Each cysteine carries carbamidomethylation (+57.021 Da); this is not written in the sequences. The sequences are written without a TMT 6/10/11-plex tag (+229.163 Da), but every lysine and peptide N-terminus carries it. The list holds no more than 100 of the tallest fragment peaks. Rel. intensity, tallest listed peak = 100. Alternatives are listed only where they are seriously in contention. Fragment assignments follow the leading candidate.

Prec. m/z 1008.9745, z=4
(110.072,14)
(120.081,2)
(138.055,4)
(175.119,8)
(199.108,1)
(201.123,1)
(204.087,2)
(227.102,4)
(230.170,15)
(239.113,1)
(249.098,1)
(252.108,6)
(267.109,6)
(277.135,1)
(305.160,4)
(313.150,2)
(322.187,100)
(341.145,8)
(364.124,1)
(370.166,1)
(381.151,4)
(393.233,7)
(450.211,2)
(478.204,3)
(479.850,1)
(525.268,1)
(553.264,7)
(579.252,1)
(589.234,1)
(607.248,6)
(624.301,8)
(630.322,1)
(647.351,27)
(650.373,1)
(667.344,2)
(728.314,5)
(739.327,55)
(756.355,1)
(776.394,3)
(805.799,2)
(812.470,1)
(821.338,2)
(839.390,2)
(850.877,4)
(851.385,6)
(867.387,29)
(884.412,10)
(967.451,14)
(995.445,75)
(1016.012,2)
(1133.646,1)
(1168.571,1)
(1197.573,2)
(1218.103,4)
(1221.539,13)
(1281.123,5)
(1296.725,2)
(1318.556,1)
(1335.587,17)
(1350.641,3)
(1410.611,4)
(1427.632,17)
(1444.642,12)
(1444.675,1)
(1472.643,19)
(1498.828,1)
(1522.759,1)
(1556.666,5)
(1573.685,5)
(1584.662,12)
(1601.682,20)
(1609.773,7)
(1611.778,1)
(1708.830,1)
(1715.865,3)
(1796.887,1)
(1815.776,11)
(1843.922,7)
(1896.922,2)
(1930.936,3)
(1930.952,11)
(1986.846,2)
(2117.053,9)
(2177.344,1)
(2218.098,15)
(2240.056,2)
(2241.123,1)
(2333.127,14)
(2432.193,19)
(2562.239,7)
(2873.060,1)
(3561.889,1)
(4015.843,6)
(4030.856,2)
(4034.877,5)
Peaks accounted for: imm(H) = 110.072, imm(F) = 120.081, y1 = 175.119, int. PE-CO = 199.108, int. PE = 227.102, tag ion = 230.170, int. HE-CO = 239.113, int. HE-H2O = 249.098, int. NH = 252.108, int. HE = 267.109, y2-NH3 = 305.160, y2 = 322.187, int. PEN = 341.145, int. ENH = 381.151, b1 = 393.233, int. PENH = 478.204, a2 = 525.268, b2 = 553.264, int. PENHE = 607.248, b3 = 624.301, y5-NH3 = 630.322, y5 = 647.351, int. YKE = 650.373, b10-NH3 2+ = 728.314, b4 = 739.327, y6 = 776.394, a5 = 839.390, b12 2+ = 850.877, b12 2+ 13C = 851.385, b5 = 867.387, a6 = 967.451, b6 = 995.445, y7 = 1133.646, b8 = 1221.539, y21 2+ = 1281.123, y8 = 1296.725, b22 2+ = 1318.556, b9 = 1335.587, a10 = 1444.642, b10 = 1472.643, a11 = 1573.685, b11-NH3 = 1584.662, b11 = 1601.682, y12 = 1715.865, b13 = 1815.776, y14 = 1843.922, y15 = 1930.952, b15-NH3 = 1986.846, y17 = 2117.053, y18 = 2218.098, y19 = 2333.127, y20 = 2432.193
Candidates:
* YCADQQPENHEVDTSVSGAGCTTYKEPLDFR (high, 99%)
Formula: C166[13C]8H264N44[15N]2O60S2 | Monoisotopic mass: 4031.8671 Da | Error: +0.4 ppm | Backbone bonds with an ion: 23 of 30 | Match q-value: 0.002 | Source protein: RAB7A-interacting MON1-CCZ1 complex subunit 1 (RIMOC1, A6NDU8) | Organism: Homo sapiens | Neutral mass: 4031.869 Da

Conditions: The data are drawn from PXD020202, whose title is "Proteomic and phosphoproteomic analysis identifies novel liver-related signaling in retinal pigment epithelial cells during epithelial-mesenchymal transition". Species sampled: Homo sapiens. Recorded for this sample: strain: hiPSC-derived retinal pigment epithelium (from IMR-90 fibroblast iPSCs); material: cells. The enzyme used for digestion was trypsin. Measured on Q Exactive. Fragment peaks have been charge-reduced to 1+ wherever their charge could be determined.